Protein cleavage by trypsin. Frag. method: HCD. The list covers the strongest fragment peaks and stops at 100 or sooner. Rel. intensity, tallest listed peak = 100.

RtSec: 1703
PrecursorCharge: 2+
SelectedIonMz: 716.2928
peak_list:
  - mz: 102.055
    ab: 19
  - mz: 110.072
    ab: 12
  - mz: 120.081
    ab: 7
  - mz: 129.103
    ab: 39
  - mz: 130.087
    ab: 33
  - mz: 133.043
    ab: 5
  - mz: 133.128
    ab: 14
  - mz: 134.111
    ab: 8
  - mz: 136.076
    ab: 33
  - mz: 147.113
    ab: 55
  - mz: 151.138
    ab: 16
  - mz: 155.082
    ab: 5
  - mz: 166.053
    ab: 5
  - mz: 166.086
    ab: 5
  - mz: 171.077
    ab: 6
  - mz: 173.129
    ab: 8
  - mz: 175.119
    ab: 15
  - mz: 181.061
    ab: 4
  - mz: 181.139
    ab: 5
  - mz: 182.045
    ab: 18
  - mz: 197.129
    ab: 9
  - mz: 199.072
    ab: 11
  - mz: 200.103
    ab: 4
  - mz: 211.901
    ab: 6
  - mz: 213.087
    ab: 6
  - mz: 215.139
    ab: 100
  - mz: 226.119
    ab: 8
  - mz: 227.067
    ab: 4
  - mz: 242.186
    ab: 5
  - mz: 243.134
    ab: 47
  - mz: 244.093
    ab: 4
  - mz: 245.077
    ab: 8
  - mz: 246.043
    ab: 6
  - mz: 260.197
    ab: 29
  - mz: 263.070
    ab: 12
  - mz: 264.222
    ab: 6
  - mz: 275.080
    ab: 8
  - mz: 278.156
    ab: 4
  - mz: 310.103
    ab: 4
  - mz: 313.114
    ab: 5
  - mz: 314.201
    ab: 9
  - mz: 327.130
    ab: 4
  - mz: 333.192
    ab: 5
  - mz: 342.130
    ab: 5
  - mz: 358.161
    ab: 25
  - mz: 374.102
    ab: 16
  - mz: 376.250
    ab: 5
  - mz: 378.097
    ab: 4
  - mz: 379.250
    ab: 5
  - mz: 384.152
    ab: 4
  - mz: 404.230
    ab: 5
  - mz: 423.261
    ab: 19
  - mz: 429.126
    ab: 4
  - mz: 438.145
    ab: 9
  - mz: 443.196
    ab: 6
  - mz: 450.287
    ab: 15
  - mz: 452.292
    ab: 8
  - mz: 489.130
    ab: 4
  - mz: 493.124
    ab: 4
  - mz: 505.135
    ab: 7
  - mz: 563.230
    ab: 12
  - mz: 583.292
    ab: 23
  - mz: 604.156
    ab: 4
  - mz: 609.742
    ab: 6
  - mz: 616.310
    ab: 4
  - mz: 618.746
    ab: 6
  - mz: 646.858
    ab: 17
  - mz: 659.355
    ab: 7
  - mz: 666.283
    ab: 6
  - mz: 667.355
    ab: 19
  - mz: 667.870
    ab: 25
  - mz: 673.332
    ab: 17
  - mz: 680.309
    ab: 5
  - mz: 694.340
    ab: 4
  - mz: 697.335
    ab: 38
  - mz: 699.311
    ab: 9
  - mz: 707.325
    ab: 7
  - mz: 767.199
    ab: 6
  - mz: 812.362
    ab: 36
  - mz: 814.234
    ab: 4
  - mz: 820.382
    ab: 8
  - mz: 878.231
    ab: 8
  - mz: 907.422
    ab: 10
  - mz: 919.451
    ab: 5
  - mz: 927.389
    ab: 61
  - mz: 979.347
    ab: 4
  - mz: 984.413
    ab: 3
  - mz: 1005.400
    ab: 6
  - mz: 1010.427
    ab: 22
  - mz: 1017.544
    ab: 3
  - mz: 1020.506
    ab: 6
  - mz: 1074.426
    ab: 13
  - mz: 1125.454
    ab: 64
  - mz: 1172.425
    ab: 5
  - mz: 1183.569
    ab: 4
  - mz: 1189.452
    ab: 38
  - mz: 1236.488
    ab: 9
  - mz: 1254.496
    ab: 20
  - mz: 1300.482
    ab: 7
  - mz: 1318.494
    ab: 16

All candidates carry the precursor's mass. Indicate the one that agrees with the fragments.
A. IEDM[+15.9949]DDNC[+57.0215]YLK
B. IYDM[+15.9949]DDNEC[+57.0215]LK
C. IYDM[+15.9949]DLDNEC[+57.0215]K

(A)

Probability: 0.99
Ions assigned:
102.055	E immonium
129.103	y1-18
130.087	y1-17
133.043	C(cam) immonium
136.076	Y immonium
147.113	y1
215.139	a2
227.067	ED-18 internal
242.186	y2-18
243.134	b2
245.077	ED internal
260.197	y2
263.070	DM[+15.9949] internal
275.080	NC[+57.0215] internal
358.161	b3
378.097	DM[+15.9949]D internal
423.261	y3
438.145	NC[+57.0215]Y internal
493.124	DM[+15.9949]DD internal
505.135	DDNC[+57.0215] internal
583.292	y4
680.309	y5-17
697.335	y5
812.362	y6
927.389	y7
1010.427	y8-64
1074.426	y8
1125.454	y9-64
1172.425	y9-17
1189.452	y9
1254.496	y10-64
1300.482	y10-18
1318.494	y10